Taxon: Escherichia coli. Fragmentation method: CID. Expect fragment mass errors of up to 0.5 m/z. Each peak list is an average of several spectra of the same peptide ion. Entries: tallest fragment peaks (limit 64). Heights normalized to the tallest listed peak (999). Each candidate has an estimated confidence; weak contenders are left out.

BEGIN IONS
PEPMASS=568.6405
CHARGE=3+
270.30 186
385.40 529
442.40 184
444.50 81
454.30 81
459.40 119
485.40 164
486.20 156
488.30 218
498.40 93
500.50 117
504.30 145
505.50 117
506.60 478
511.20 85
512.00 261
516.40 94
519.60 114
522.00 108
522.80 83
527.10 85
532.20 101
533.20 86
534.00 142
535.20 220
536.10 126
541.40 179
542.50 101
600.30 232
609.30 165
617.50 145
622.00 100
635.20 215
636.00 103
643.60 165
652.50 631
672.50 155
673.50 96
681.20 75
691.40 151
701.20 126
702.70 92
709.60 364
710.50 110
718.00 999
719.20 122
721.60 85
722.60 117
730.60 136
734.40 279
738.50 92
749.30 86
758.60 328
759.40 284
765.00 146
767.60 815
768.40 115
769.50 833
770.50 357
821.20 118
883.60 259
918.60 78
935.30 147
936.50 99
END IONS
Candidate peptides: {"GLVMSM[Oxidation]VSNPIDALLK": "70%", "GLVM[Oxidation]SMVSNPIDALLK": "30%"}
The doubt is over which residue is modified.
Protein: Serine/threonine transporter SstT (sstT, P0AGE4); Residues: 131-146; Organism: Escherichia coli
Annotated peaks, assuming the first:
718.00 y(13)++
769.50 y(7)
767.60 y(14)++
652.50 y(12)++
385.40 y(7)++
770.50 y(7) iso1
758.60 y(14)-H2O++
734.40 b(7)
883.60 y(8)
488.30 b(5)
270.30 b(3)
442.40 y(8)++
541.40 y(5)-H2O
672.50 y(6)
444.50 y(4)
918.60 b(9)-NH3